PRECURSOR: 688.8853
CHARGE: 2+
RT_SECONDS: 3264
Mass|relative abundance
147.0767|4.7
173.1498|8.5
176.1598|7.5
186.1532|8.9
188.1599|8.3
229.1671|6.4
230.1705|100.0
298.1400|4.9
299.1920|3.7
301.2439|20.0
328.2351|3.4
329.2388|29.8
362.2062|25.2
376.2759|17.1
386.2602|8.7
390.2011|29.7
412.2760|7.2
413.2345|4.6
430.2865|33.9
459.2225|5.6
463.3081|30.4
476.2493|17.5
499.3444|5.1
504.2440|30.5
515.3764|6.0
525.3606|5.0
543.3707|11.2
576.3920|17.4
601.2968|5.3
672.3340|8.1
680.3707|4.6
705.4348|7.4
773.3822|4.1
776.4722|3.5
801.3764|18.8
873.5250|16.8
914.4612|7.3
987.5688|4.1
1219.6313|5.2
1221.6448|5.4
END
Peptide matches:
1) (tmt)-C(cam)NPAEISK(tmt), 0.99
Elemental formula: C53[13C]8H103N13[15N]2O18S
Calculated mass: 1375.7535 Da
Mass error: +1.8 ppm
Intensity explained: 64%
Bonds covered: 7 of 7
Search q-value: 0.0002
Measured neutral mass: 1375.756 Da
Stretches of unproven order: none
Assigned peaks:
230.1705: intact tag
298.1400: int PAE
362.2062: a1
376.2759: y1
390.2011: b1
463.3081: y2
476.2493: a2
504.2440: b2
576.3920: y3
601.2968: b3
672.3340: b4
680.3707: parent-NH3^2
705.4348: y4
773.3822: a5
776.4722: y5
801.3764: b5
873.5250: y6
914.4612: b6
987.5688: y7

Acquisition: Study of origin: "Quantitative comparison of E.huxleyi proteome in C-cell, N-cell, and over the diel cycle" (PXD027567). Species sampled: Emiliania huxleyi. The enzyme used for digestion was trypsin. MS2 spectra: HCD, acquired on Q Exactive HF.